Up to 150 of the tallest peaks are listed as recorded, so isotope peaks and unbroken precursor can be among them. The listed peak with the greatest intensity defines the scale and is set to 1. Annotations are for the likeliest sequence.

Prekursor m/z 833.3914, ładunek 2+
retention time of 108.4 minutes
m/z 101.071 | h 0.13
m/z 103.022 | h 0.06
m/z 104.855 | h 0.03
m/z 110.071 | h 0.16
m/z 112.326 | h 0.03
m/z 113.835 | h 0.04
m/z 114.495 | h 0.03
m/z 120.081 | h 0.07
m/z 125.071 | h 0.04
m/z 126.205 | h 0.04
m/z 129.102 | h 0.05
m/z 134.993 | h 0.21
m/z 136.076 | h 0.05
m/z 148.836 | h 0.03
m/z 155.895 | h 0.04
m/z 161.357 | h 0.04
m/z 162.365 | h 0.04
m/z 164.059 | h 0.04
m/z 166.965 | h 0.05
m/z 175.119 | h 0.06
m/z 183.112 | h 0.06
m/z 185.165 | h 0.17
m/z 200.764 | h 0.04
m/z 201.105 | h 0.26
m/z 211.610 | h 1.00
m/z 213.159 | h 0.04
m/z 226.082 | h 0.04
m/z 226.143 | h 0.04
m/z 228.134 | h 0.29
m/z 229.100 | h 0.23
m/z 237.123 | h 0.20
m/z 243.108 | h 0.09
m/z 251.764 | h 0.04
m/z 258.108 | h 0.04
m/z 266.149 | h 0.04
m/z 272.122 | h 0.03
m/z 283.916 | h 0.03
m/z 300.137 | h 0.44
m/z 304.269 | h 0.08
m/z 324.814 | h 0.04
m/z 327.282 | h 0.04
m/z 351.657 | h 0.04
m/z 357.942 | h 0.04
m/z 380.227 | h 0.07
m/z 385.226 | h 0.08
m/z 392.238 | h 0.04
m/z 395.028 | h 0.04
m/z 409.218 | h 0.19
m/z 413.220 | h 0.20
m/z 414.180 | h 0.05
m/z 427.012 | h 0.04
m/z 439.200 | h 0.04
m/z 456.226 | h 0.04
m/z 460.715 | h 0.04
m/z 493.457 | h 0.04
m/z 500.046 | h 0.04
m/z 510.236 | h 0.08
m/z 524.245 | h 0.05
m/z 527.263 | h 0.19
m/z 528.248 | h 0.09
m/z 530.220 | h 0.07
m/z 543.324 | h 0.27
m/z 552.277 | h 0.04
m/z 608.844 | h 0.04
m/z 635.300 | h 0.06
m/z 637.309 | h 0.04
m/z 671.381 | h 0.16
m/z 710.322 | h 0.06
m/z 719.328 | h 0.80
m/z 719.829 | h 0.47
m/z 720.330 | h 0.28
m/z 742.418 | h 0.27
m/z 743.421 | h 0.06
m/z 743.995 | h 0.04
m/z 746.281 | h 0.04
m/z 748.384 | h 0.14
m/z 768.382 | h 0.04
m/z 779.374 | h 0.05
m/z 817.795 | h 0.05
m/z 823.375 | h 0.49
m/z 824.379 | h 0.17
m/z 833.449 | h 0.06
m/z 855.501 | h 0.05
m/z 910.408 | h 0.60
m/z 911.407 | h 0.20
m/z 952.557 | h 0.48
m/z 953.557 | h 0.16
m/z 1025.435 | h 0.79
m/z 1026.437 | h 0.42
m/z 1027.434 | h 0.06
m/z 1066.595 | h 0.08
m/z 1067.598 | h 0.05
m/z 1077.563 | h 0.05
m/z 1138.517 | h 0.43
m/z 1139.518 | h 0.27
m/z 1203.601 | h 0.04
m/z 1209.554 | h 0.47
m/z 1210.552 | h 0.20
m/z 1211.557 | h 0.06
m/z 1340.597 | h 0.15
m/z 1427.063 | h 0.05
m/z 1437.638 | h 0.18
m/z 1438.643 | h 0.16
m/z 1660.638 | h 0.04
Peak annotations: y1 = 175.119, y3 = 409.218, y4 = 524.245, y7 = 823.375, y8 = 910.408, y9 = 1025.435, y10 = 1138.517, y11 = 1209.554, y12 = 1340.597, y13 = 1437.638, y13^2 = 719.328, b2 = 228.134, b4 = 456.226, b5 = 527.263, y13-H2O^2 = 710.322, b4-NH3 = 439.200, b5-NH3 = 510.236, PM-CO internal = 201.105, PM internal = 229.100, PMA internal = 300.137, PMAI internal = 413.220, NPMA internal = 414.180, PMAID internal = 528.248, imm(F) = 120.081, y13^2 isotope = 719.829, y13^2 2nd isotope = 720.330, y7 isotope = 824.379, y8 isotope = 911.407, y9 isotope = 1026.437, y9 2nd isotope = 1027.434, y10 isotope = 1139.518, y11 isotope = 1210.552, y11 2nd isotope = 1211.557, y13 isotope = 1438.643
Peptide: LNPMAIDSPAMDFSR as its M+1 isotope 90%
Modified residues: none | Intensity explained: 59% | Backbone bonds with an ion: 10 of 14 | Protein: B-cell lymphoma/leukemia 11B (BCL11B, Q9C0K0) | Position in protein: 351-365 | Organism: Homo sapiens | Observed mass: 1664.768 Da (M+1 peak) | Order taken from the database: L1-N2, P9-M11, F13-S14

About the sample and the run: The sample derives from Homo sapiens. Recorded for this sample: strain: U2OS; material: cells; extract: SUMO-modified peptides enriched; method: Q Exactive HF, unfractionated; fraction: unfractionated. Cleaved with trypsin. Fragmentation by HCD.